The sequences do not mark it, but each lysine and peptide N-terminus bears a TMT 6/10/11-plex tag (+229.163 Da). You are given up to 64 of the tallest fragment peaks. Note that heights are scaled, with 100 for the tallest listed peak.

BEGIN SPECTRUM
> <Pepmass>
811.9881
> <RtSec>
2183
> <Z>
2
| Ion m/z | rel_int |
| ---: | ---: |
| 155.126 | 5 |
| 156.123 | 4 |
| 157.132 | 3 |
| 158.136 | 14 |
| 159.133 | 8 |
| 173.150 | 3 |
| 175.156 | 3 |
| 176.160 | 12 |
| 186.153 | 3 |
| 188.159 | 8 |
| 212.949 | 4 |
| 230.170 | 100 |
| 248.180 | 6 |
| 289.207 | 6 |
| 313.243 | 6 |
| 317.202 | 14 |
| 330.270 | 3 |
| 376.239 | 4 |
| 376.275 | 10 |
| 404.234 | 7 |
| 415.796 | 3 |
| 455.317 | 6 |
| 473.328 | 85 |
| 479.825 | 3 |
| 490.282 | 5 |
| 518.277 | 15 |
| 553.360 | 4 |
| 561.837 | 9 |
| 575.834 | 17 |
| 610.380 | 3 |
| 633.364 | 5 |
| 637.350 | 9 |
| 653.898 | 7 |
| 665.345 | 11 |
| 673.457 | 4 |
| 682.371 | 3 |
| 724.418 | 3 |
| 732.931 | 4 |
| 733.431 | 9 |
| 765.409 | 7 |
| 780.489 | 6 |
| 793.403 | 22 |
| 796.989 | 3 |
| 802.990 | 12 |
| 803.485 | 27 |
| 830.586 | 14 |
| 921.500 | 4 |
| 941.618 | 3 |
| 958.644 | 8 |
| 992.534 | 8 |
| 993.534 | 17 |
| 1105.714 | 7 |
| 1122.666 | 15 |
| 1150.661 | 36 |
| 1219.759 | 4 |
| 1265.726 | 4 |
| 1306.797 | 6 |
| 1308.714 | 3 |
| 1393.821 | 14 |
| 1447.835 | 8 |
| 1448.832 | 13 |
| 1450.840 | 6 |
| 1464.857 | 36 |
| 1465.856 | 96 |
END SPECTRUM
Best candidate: SSNFQKPK
Assignment confidence: confident, 99%
Molecular formula: C65[13C]12H126N15[15N]3O19 | Mass error: -8.9 ppm | Matched intensity: 58% | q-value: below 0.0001 | Measured neutral mass: 1621.962 Da | Order not fixed by the main ion series: none
Identified fragments: y1 = 376.275, y2 = 473.328, y3 = 830.586, y4 = 958.644, y4^2 = 479.825, y5 = 1105.714, y5^2 = 553.360, y6 = 1219.759, y6^2 = 610.380, y7 = 1306.797, y7^2 = 653.898, b1 = 317.202, b2 = 404.234, b3 = 518.277, b4 = 665.345, b5 = 793.403, b6 = 1150.661, b6^2 = 575.834, y2-H2O = 455.317, y4-NH3 = 941.618, a1 = 289.207, a2 = 376.239, a3 = 490.282, a4 = 637.350, a5 = 765.409, a6 = 1122.666, precursor-H2O^2 = 802.990, precursor-NH3^2 = 803.485, cleaved tag = 230.170

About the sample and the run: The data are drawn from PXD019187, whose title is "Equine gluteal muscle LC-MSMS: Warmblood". The sample derives from Equus caballus. Sample details: strain: Warmblood; material: gluteus medius muscle; mixed groups: myofibrillar myopathy and control horses in one TMT10 set; extract: RIPA buffer protein extract, tryptic peptides. Digestion of the proteins employed trypsin. Instrument used: Q Exactive HF.